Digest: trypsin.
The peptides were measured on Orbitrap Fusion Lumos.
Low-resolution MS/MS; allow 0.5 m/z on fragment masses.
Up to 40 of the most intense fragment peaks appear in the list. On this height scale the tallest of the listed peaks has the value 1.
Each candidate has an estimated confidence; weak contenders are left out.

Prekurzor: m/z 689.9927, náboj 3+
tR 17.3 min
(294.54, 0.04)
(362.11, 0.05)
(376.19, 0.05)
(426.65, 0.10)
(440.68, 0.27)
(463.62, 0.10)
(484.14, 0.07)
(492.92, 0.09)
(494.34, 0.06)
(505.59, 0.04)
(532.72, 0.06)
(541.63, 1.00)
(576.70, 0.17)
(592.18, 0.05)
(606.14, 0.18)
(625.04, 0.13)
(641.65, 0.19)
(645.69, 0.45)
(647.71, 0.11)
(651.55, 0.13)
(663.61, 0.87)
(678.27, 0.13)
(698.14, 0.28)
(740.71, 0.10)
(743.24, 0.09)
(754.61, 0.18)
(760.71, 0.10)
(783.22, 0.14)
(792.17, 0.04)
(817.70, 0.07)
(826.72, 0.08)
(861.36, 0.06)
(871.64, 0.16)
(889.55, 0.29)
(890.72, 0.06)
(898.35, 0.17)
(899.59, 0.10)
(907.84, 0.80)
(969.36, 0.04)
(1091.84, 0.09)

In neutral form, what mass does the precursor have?
Taking the proton mass 1.00728 off the m/z and then multiplying by 3 gives 2066.956 Da.

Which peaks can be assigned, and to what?
463.62 y(5) | 576.70 y(6) | 494.34 y(9)²⁺ | 294.54 b(1)²⁺ | 376.19 b(2)²⁺ | 440.68 b(3)²⁺ | 484.14 b(4)²⁺ | 541.63 b(5)²⁺ | 606.14 b(6)²⁺ | 663.61 b(7)²⁺ | 645.69 y(7)-H3PO4 | 760.71 y(8)-H3PO4 | 1091.84 y(11)-H3PO4 | 698.14 b(8)-H3PO4²⁺ | 754.61 b(9)-H3PO4²⁺ | 783.22 b(10)-H3PO4²⁺ | 826.72 b(11)-H3PO4²⁺

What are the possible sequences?
1. [TMT6plex]-K[TMT6plex]YESDEDS[Phospho]LGSSGR (prob. 85%)
2. [TMT6plex]-K[TMT6plex]YESDEDSLGS[Phospho]SGR (prob. 10%)
3. [TMT6plex]-K[TMT6plex]YESDEDSLGSS[Phospho]GR (prob. 5%)
Positional isomers that this scan does not fully resolve.